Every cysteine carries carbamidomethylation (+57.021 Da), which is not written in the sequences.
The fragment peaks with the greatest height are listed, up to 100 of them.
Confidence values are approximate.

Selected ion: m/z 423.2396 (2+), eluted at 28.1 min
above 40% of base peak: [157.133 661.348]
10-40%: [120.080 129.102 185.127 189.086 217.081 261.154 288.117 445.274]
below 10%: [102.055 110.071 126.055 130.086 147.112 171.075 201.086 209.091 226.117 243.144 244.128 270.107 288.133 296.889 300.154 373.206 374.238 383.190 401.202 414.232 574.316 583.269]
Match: AISEAINK
Reliability: 99%
PTMs: none | Theoretical neutral mass: 844.4654 Da | Bonds covered: 6 of 7 | Order not shown by the fragments: A1-I2
Interpreted peaks: 157.133 = a2, 661.348 = y6, 217.081 = internal SE, 288.117 = internal SEA, 261.154 = y2, 185.127 = b2, 129.102 = y1-H2O, 445.274 = y4, 189.086 = internal SE-CO, 147.112 = y1, 244.128 = y2-NH3, 574.316 = y5, 374.238 = y3, 401.202 = b4, 373.206 = a4, 130.086 = y1-NH3, 270.107 = internal SEA-H2O, 414.232 = parent-H2O^2+, 243.144 = y2-H2O, 102.055 = Imm-E, 201.086 = internal EA, 383.190 = b4-H2O

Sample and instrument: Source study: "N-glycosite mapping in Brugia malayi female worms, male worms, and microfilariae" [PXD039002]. This sample is of Brugia malayi origin. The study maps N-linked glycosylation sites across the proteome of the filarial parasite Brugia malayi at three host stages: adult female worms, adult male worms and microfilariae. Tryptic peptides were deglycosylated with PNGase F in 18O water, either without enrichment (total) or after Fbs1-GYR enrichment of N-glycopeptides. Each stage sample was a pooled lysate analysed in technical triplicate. Sample details: material: whole worms; time: adult female; treatment: PNGase F deglycosylation in 18O water; extract: total tryptic peptides (no enrichment). Proteins were cut into peptides with trypsin. Peptides were fragmented with HCD and the spectra were recorded on Q Exactive.